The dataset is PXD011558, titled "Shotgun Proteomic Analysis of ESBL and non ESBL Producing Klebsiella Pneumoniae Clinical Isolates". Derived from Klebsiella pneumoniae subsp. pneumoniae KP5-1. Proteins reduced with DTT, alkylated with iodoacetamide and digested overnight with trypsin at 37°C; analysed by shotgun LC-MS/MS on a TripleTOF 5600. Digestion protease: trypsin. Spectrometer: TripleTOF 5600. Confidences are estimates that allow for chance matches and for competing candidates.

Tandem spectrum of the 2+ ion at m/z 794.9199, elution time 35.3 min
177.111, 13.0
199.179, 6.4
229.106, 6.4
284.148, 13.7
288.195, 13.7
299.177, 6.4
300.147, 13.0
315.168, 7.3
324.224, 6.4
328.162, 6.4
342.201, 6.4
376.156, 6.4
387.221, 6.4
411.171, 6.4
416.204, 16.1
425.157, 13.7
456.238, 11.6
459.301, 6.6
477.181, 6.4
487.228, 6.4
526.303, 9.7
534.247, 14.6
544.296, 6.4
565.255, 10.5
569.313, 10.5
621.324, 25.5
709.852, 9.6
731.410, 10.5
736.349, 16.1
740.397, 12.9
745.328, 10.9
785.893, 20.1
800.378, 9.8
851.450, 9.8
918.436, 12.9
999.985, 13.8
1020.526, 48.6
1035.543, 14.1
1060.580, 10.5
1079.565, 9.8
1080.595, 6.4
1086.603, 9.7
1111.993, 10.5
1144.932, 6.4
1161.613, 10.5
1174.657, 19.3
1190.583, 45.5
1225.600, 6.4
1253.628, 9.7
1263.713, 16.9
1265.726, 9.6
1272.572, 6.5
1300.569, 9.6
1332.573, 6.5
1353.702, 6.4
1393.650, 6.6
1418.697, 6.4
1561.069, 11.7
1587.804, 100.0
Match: VAEVGINGLDADFLR (strong)
Modifications: none
Matched intensity: 26%
Backbone bonds with an ion: 9 of 14
Precursor neutral mass: 1587.825 Da
Residues the ladder does not order: V1-A2, N7-G8, A11-F13, L14-R15
Fragment annotation: 288.20 is y2, 300.15 is b3, 416.20 is y7-18^2+, 456.24 is b5, 569.31 is b6, 621.32 is y5, 709.85 is y13^2+, 736.35 is y6, 740.40 is b8, 785.89 is p-18^2+, 1190.58 is y11, 1418.70 is y13